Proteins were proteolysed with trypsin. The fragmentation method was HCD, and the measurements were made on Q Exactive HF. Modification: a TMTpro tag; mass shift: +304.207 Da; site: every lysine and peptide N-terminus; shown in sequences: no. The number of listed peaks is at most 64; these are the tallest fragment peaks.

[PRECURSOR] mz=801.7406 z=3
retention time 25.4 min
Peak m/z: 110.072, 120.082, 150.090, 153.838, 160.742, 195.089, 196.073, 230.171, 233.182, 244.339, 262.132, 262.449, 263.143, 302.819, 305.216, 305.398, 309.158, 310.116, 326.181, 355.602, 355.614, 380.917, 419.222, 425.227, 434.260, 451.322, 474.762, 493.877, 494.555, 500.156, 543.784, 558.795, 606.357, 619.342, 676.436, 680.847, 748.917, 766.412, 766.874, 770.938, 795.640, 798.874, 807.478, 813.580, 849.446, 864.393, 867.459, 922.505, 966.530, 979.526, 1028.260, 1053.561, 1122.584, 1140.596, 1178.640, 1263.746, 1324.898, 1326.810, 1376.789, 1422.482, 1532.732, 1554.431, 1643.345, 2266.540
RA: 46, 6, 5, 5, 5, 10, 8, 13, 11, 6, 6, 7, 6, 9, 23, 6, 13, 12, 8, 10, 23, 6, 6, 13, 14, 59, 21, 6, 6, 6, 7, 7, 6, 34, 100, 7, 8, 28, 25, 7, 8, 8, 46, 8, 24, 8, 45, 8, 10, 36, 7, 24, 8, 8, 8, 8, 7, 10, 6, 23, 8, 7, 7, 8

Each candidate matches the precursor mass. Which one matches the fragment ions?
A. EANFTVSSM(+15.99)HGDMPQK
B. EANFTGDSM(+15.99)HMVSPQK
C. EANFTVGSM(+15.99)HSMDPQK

Select A (EANFTVSSM(+15.99)HGDMPQK). Count the b and y ions that match: 15 for A, 7 for B and 9 for C.

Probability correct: 0.99
Peak assignments: 110.072: imm(H); 120.082: imm(F); 195.089: int. HG; 305.216: intact tag; 310.116: int. HGD; 434.260: b1; 451.322: y1; 558.795: y7^2; 619.342: b3; 676.436: y3; 766.412: b4; 798.874: b12^2; 807.478: y4; 849.446: b5-18; 864.393: b13^2; 867.459: b5; 922.505: y5; 966.530: b6; 979.526: y6; 1053.561: b7; 1122.584: b8-18; 1140.596: b8; 1532.732: b12-64